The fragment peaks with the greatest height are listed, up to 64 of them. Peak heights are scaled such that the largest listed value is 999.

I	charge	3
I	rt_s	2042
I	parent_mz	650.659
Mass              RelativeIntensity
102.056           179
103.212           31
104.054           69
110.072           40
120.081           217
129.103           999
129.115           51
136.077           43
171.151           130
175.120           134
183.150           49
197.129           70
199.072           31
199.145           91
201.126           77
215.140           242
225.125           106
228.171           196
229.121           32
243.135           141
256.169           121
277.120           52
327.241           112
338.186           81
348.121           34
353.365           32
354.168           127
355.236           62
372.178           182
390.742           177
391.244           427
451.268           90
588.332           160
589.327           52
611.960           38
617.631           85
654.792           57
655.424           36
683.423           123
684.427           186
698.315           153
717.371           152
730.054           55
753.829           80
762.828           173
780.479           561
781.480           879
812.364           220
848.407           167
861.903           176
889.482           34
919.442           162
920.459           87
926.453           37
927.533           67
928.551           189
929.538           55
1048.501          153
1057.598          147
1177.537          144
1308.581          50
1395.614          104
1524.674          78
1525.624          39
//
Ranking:
1. VKVVESMEEAMEHIYR: firm, 99%
Modified residues: none; Theoretical neutral mass: 1948.9387 Da; Share of listed intensity explained: 34%; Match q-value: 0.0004; Source protein: Gamma-glutamyl phosphate reductase (proA, A0A1M6FHS5); Measured neutral mass: 1948.955 Da; Order taken from the database: none
Matched peaks: imm. E = 102.06, imm. M = 104.05, imm. H = 110.07, imm. R = 129.12, imm. Y = 136.08, y1 = 175.12, b2 = 228.17, b3 = 327.24, y2 = 338.19, y3 = 451.27, y4 = 588.33, y15^3+ = 617.63, y10^2+ = 654.79, y11^2+ = 698.32, y5 = 717.37, y12-18^2+ = 753.83, y12^2+ = 762.83, y13^2+ = 812.36, y6 = 848.41, y14^2+ = 861.90, y7 = 919.44, y8 = 1048.50, y9 = 1177.54, y10 = 1308.58, y11 = 1395.61, y12 = 1524.67

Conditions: Sample: Desulfofundulus sp. TPOSR. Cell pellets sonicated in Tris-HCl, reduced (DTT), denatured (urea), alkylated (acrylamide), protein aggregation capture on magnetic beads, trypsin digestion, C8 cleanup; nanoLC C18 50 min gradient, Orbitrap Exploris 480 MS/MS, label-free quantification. Protease: trypsin. The measurements used Orbitrap Exploris 480 as the mass spectrometer and HCD for fragmentation.